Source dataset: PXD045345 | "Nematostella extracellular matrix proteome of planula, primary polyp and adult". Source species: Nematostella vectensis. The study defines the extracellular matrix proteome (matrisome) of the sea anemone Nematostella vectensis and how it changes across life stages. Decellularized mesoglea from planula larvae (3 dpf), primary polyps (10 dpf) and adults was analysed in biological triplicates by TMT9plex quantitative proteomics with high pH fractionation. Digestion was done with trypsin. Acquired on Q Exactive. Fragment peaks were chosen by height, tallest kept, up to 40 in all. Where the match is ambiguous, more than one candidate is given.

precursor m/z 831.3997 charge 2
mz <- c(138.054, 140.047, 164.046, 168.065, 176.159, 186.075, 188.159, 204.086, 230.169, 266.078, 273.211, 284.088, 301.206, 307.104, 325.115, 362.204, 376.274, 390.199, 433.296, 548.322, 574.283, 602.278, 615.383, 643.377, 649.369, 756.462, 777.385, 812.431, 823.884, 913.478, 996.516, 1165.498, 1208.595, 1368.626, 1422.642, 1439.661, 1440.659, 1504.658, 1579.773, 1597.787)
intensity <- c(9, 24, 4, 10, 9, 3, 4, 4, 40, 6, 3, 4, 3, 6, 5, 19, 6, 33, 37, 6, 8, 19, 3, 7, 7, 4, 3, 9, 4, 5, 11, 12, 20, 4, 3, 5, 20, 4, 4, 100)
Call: (tmt)-C(cam)PDM(ox)TYTDGK(tmt)
Probability correct: 99%
Alternative assignments: -
Elemental formula: C64[13C]8H114N14[15N]2O24S2; Calculated mass: 1660.7842 Da; Mass error: +0.4 ppm; Backbone bonds with an ion: 8 of 9; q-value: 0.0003; Order not fixed by the main ion series: P2-D3
Labelled peaks: 230.17 intact tag, 362.20 a1, 376.27 y1, 390.20 b1, 433.30 y2, 548.32 y3, 574.28 a3, 602.28 b3, 649.37 y4, 812.43 y5, 913.48 y6, 996.52 y7-CH4SO, 1165.50 b8-CH4SO, 1208.60 y9-CH4SO